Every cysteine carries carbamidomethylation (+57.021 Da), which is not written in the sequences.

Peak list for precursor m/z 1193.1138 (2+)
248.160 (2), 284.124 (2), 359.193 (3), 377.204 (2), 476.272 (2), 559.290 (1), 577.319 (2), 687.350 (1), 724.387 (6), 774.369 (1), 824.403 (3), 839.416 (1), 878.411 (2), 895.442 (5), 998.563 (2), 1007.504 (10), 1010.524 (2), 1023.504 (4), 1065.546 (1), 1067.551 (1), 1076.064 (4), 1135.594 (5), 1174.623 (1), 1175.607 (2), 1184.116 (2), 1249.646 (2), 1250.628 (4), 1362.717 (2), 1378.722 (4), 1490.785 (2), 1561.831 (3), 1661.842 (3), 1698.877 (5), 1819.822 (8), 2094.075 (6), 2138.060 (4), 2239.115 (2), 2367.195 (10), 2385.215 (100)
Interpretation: AYGPGLQHAQLNKPADFTVETK
Probability: 0.99
Calculated monoisotopic mass: 2384.2125 Da | Explained intensity: 85% | Cleavages seen: 16 of 21 | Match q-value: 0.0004 | Protein match: Calponin-homology (CH) domain-containing protein (NEMVEDRAFT_v1g239614, A7RNL3) | Location: 1583-1604 | Neutral mass: 2384.213 Da | Order taken from the database: A1-Y2, G3-L6, P14-A15
Peak labels: 248.160 (y2), 377.204 (y3), 476.272 (y4), 577.319 (y5), 724.387 (y6), 839.416 (y7), 1007.504 (y9), 1135.594 (y10), 1249.646 (y11), 1362.717 (y12), 1490.785 (y13), 1561.831 (y14), 1698.877 (y15), 1076.064 (y20^2+), 559.290 (b6), 687.350 (b7), 824.403 (b8), 895.442 (b9), 1023.504 (b10), 1250.628 (b12), 1378.722 (b13), 1661.842 (b16), 2138.060 (b20), 2239.115 (b21), 359.193 (y3-18), 1067.551 (y20-17^2+), 878.411 (b9-17), 1184.116 (p-18^2+), 2385.215 (p), 284.124 (PAD internal)

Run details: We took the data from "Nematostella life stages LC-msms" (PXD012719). Sample species: Nematostella vectensis. Digestion: trypsin. The experiment used Q Exactive as its mass spectrometer. Fragment peaks have been charge-reduced to 1+ wherever their charge could be determined.